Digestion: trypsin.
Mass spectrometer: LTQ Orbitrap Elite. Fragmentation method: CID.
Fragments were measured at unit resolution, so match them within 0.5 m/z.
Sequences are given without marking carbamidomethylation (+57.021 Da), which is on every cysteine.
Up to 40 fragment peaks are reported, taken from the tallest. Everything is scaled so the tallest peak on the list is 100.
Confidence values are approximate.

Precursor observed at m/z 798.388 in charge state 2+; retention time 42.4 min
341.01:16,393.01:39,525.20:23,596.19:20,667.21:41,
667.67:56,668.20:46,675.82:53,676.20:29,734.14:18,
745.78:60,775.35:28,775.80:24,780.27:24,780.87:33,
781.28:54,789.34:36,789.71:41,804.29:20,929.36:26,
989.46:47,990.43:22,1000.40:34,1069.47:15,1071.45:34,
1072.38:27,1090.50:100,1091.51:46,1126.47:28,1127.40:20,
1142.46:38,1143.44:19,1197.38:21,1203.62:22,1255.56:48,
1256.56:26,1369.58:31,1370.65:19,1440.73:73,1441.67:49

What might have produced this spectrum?
  MNFITGQHAAALNAH (0.99)

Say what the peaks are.
y11 1090.50, b14 1440.73, y13^2 675.82, b14 13C 1441.67, b12 1255.56, y10 989.46, y11 13C 1091.51, y7 667.21, parent-H2O^2 789.71, b3 393.01, b11 1142.46, b10 1071.45, b9 1000.40, b13 1369.58, b7-NH3 775.35, b10 13C 1072.38, b12 13C 1256.56, b8 929.36, y5 525.20, y12 1203.62, y10 13C 990.43, y8 804.29, y6 596.19, b11 13C 1143.44, b13 13C 1370.65, y3 341.01

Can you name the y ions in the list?
y3, y5, y6, y7, y8, y10, y11, y12 and y13.

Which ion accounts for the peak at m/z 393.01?
The ion b3 accounts for m/z 393.01: the first 3 residues (MNF), charge 1+.